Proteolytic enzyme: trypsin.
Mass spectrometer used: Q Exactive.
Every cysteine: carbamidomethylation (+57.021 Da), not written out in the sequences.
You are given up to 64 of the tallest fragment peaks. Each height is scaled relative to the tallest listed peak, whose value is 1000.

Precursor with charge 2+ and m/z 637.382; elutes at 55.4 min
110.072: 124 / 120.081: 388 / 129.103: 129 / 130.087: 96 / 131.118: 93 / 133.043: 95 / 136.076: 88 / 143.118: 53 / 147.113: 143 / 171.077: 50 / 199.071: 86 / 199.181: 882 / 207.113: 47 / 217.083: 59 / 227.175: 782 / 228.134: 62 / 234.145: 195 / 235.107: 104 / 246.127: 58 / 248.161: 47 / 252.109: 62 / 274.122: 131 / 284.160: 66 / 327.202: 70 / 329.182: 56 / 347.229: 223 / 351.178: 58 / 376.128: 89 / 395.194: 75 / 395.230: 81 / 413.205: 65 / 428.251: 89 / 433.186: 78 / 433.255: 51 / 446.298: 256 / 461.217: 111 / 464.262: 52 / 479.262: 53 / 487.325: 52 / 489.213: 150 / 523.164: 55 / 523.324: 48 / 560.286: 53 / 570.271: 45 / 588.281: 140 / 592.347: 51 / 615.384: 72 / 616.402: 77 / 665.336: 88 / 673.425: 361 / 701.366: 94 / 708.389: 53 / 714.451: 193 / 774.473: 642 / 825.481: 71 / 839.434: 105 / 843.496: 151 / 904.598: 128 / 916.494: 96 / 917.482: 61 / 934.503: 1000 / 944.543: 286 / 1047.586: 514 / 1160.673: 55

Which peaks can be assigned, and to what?
y1-H2O = 129.103, y1-NH3 = 130.087, immonium C(cam) = 133.043, y1 = 147.113, a2 = 199.181, b2 = 227.175, int(GGI) = 228.134, y2 = 234.145, int(IC-CO) = 246.127, int(IC) = 274.122, int(GGIV) = 327.202, int(TGGI) = 329.182, y3 = 347.229, int(CTGG) = 376.128, y4 = 446.298, y6 = 616.402, y7 = 673.425, y8 = 774.473, y9-H2O = 916.494, y9-NH3 = 917.482, y9 = 934.503, y10 = 1047.586, y11 = 1160.673

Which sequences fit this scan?
ILICTGGIVLSK (confidence 0.99)
Looks chimeric with: ESITEVQNLLK (2+, m/z 637.36): b2 = 217.083, y4 = 487.325, y5 = 615.384, y6 = 714.451, y7 = 843.496, y8 = 944.543